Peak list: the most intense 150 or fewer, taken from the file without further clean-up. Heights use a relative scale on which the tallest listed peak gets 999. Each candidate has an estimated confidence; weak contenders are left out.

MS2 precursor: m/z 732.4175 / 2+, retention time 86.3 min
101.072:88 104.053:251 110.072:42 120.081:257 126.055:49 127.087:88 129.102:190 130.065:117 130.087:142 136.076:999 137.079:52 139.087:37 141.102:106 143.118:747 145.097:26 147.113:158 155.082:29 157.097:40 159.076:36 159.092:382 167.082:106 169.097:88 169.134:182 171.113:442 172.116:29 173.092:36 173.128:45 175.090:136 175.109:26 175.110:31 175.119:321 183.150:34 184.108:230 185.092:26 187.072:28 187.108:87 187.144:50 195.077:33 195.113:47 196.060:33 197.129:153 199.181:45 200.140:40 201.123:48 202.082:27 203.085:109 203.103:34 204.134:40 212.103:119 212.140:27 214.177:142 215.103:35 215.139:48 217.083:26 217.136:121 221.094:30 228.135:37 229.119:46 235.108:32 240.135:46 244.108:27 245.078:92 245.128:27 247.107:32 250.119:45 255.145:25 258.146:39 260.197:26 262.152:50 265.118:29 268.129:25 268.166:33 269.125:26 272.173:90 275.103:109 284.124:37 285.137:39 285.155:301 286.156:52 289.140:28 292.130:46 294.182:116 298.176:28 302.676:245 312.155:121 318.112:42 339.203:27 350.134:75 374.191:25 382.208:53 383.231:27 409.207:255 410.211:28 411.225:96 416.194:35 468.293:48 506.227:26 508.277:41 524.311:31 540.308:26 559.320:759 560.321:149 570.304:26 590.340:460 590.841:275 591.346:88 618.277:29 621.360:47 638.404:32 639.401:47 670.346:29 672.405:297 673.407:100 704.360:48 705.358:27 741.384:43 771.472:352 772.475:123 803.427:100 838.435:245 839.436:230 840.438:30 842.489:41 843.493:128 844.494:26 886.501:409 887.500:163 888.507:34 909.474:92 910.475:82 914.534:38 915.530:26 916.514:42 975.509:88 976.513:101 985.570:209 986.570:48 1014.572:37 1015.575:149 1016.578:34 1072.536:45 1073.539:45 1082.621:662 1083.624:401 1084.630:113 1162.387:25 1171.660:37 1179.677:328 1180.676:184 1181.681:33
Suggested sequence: GINPPVDVLPSLSR (99%)
PTMs: none | Molecular formula: C65H110N18O20 | Precursor error: +4.1 ppm | Matched intensity: 48% | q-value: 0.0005 | Order taken from the database: G1-I2, P10-L12
Marked peaks: 143.118 = a2 | 171.113 = b2 | 172.116 = b2 isotope | 175.119 = y1 | 245.128 = y2-NH3 | 262.152 = y2 | 268.129 = b3-NH3 | 285.155 = b3 | 286.156 = b3 isotope | 294.182 = internal PPV | 298.176 = internal LPS | 312.155 = internal PVD | 382.208 = b4 | 409.207 = internal PPVD | 410.211 = internal PPVD isotope | 411.225 = internal PVDV | 508.277 = internal PPVDV | 524.311 = internal PVDVL | 559.320 = y5 | 560.321 = y5 isotope | 590.340 = y11^2 | 590.841 = y11^2 isotope | 591.346 = y11^2 2nd isotope | 621.360 = internal PPVDVL | 672.405 = y6 | 673.407 = y6 isotope | 771.472 = y7 | 772.475 = y7 isotope | 886.501 = y8 | 887.500 = y8 isotope | 888.507 = y8 2nd isotope | 985.570 = y9 | 986.570 = y9 isotope | 1082.621 = y10 | 1083.624 = y10 isotope | 1084.630 = y10 2nd isotope | 1179.677 = y11 | 1180.676 = y11 isotope | 1181.681 = y11 2nd isotope

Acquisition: Conditions of this sample: organism: mouse gut metagenome; material: faeces. Digested with trypsin. MS/MS on Q Exactive HF, fragmentation by HCD.